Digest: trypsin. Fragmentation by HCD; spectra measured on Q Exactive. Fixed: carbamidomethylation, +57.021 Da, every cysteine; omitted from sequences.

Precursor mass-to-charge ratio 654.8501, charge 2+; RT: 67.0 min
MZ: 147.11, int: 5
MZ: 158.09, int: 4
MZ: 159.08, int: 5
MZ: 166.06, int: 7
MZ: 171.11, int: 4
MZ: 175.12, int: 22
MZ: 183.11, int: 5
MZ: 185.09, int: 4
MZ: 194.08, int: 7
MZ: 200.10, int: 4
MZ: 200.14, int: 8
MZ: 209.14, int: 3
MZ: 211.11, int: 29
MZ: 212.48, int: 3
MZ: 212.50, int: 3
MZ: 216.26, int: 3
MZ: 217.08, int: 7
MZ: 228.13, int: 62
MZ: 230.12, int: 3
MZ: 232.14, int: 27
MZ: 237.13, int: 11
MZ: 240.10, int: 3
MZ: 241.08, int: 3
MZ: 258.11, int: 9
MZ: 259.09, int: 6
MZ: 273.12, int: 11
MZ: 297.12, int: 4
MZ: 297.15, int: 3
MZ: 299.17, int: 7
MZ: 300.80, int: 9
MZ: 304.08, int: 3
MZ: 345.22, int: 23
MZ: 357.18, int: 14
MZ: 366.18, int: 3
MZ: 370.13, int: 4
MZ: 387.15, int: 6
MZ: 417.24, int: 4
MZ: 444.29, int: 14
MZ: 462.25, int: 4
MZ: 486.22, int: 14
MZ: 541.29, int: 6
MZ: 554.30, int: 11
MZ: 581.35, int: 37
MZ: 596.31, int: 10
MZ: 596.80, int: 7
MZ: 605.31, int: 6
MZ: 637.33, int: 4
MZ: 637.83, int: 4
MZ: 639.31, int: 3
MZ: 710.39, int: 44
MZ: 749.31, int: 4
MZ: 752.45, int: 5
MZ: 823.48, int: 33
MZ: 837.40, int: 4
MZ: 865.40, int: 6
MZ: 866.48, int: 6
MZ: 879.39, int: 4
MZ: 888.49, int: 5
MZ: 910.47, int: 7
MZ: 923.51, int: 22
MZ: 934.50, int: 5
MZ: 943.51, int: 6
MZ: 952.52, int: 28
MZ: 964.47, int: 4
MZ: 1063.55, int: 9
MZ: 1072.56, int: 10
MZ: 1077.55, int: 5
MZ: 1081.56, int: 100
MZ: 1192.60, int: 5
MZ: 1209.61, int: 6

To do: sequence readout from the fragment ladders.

The precursor sits at m/z 654.8501 with charge 2+, so the neutral mass is 1307.686 Da.

The y series is read from the C-terminus and starts from water plus a proton (19.018):
y1 175.12: +156.10 = R
y2 232.14: +57.02 = G
y3 345.22: +113.08 = L/I
y4 444.29: +99.07 = V
y? 943.51: +499.22 = an unassigned stretch
y? 1072.56: +129.05 = E
y? 1209.61: +137.05 = H
Last y -> MH+ (whole peptide): 99.08 = V

b-ion series, N-terminus onward, starting at 1.007 (a proton):
b2 237.13: +236.12 = a mass that would fit H + V
b3 366.18: +129.05 = E
b? 865.40: +499.22 = an unassigned stretch
b? 964.47: +99.07 = V
b? 1077.55: +113.08 = L/I
Delta (MH+ - H2O - last b): 213.13 = a mass that would fit G + R

Together the steps give VHE<gap 499.22>VLGR, with each open stretch written as its mass. Mass does not tell L from I, so L stands for either.

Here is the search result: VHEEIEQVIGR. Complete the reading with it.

- EIEQ: calculated 499.228, observed 499.22
The whole peptide comes to 1307.683 Da, against 1307.686 measured.

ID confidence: 99%
Matched peaks: 158.09 = y1-NH3, 175.12 = y1, 209.14 = a2, 232.14 = y2, 237.13 = b2, 345.22 = y3, 357.18 = internal EQV, 366.18 = b3, 444.29 = y4, 596.31 = y10-H2O 2+, 596.80 = y10-NH3 2+, 605.31 = y10 2+, 865.40 = b7, 943.51 = y8, 964.47 = b8, 1072.56 = y9, 1077.55 = b9, 1192.60 = y10-NH3, 1209.61 = y10